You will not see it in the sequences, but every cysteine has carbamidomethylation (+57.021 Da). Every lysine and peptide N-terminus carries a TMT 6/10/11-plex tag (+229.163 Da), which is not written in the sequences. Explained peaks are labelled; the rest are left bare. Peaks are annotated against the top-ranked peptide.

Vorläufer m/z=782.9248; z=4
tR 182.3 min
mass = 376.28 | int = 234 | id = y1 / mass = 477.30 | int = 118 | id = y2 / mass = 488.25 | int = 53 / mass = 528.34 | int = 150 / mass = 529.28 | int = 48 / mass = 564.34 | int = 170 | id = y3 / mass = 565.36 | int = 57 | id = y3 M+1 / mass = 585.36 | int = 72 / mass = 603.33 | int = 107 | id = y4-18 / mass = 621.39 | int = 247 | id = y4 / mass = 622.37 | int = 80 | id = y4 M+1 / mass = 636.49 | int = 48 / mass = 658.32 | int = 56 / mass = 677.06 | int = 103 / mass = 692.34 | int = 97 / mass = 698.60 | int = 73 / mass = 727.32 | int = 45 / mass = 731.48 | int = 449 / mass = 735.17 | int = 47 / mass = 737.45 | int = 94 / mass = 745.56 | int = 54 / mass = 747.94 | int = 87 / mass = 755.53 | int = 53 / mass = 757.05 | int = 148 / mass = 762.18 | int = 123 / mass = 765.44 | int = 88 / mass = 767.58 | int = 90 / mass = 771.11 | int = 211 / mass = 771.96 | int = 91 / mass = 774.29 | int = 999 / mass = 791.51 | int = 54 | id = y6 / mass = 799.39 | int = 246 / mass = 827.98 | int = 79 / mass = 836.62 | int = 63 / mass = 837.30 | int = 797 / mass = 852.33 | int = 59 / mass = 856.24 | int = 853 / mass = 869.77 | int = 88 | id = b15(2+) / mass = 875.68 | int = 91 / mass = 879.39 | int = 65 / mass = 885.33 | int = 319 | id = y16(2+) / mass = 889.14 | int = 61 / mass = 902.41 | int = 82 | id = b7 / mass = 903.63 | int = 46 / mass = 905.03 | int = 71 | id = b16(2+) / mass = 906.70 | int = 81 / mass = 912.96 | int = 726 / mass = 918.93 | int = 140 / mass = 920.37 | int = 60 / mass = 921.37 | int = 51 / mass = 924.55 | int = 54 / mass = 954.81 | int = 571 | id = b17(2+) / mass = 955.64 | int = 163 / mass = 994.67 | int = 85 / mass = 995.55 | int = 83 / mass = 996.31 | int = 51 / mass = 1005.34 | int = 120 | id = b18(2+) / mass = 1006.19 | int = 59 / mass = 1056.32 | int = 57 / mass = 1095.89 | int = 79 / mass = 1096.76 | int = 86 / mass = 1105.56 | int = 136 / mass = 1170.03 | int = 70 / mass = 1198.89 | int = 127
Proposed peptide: SAAACLVPICSLHGAAVTTVEGIGSTK, 99%
Theoretical neutral mass: 3127.6775 Da
Precursor mass error: -2.4 ppm
Bond coverage: 11 of 26
Source protein: Aldehyde oxidase 3 (Aox3, Q5QE80)
Location: 73-99
Protein's organism: Rattus norvegicus
Neutral mass: 3127.670 Da
Residues the ladder does not order: S1-V7, P8-S11, L12-A15, T19-E21, G22-I23

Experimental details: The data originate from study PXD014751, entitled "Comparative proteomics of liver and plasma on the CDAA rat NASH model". Source organism: Rattus norvegicus. Conditions of this sample: strain: Han Wistar (RjHan:WI); time: 12 weeks on diet; diet: CDAA and CSAA animals mixed in one TMT plex. enzyme=trypsin. The mass spectrometer used was Orbitrap Fusion Lumos, with CID as the fragmentation method. Fragment masses are of low resolution, good to about 0.5 m/z.